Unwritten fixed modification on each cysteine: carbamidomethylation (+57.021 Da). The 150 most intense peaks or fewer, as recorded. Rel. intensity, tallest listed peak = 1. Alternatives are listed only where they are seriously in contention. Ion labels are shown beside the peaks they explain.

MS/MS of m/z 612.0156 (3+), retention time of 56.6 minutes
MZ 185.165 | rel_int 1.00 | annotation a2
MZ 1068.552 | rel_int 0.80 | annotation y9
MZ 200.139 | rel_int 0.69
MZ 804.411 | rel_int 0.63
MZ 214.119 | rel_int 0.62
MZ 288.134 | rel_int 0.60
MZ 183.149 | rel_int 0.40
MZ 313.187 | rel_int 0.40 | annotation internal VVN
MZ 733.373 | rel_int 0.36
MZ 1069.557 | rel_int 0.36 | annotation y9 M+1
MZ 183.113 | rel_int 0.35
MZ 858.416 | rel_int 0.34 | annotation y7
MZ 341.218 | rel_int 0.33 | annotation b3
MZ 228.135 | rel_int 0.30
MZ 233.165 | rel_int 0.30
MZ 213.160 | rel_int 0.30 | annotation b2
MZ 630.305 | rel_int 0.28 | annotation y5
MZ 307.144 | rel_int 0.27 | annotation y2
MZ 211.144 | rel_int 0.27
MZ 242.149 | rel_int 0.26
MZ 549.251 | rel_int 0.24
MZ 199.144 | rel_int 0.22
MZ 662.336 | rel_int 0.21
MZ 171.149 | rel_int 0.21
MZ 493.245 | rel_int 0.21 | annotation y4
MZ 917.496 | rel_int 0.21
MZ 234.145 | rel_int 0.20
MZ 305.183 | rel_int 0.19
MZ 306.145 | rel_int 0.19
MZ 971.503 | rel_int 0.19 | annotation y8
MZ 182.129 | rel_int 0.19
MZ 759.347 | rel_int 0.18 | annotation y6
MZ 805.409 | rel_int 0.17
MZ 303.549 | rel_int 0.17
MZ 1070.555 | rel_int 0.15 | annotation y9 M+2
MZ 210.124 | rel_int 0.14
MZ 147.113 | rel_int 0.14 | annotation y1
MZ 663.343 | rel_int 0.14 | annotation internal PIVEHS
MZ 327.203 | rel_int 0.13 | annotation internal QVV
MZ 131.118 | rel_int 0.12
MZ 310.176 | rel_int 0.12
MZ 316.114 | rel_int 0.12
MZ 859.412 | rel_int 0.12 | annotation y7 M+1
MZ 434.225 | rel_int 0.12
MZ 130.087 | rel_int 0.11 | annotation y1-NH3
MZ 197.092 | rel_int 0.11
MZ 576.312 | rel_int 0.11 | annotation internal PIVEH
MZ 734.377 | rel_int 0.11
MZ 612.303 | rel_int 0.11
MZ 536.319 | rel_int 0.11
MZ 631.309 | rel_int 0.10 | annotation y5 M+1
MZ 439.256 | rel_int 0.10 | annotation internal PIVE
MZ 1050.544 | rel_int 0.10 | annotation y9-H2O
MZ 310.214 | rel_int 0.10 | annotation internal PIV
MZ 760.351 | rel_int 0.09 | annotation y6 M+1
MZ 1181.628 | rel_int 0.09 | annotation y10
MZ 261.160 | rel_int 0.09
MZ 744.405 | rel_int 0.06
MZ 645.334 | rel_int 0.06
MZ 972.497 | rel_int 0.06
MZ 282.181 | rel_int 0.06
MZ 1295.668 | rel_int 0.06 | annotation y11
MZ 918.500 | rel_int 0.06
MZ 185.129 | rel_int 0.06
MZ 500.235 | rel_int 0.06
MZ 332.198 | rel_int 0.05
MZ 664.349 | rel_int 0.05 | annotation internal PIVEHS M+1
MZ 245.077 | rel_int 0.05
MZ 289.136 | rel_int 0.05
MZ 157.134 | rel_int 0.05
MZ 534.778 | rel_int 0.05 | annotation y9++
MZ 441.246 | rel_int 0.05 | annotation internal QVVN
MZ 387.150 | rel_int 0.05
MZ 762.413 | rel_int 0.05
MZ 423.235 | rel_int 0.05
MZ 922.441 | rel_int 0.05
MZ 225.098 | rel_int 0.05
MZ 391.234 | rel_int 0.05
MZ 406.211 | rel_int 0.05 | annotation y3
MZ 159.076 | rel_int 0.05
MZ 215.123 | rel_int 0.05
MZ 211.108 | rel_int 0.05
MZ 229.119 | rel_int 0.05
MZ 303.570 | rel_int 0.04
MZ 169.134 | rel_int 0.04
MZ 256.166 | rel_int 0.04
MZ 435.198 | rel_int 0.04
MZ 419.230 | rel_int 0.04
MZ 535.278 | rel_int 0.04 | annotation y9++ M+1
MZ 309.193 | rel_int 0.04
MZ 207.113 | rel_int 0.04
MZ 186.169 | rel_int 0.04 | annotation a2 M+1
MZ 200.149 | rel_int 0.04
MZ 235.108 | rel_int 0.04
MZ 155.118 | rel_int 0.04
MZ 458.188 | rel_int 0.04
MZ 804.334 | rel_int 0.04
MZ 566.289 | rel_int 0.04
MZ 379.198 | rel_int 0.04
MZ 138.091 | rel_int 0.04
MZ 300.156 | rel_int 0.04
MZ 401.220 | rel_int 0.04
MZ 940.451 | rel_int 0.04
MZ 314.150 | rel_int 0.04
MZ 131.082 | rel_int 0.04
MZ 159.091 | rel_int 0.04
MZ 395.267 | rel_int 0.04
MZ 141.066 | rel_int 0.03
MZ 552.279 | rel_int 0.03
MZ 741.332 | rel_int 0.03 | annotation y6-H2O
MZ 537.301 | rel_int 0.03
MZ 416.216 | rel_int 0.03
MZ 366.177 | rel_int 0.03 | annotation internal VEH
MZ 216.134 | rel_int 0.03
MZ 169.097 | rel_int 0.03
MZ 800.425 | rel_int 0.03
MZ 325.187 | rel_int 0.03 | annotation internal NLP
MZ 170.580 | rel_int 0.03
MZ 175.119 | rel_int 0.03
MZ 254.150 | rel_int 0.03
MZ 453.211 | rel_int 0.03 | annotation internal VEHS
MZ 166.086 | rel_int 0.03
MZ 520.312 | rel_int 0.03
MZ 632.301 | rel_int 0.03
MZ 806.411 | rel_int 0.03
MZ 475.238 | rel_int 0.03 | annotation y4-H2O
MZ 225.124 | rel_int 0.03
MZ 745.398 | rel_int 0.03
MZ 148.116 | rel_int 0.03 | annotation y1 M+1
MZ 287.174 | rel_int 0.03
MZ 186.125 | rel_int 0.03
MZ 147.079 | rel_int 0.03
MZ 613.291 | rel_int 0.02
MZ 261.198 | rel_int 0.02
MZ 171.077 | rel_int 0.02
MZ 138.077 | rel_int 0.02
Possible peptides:
1. VLQVVNLPIVEHSVCK [near certain, 99%]
Modifications: only the fixed ones
Formula: C82H140N22O23S
Error: +3.7 ppm
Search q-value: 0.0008
Protein: Prothrombin (F2, F7BFJ1)
Peptide ends: one end was not made by the enzyme

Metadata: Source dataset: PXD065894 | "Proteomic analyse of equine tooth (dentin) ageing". Species sampled: Equus caballus. Experimental condition: material: dentin. Peptides were produced with trypsin as the protease. The mass spectrometer used for acquisition was Q Exactive HF.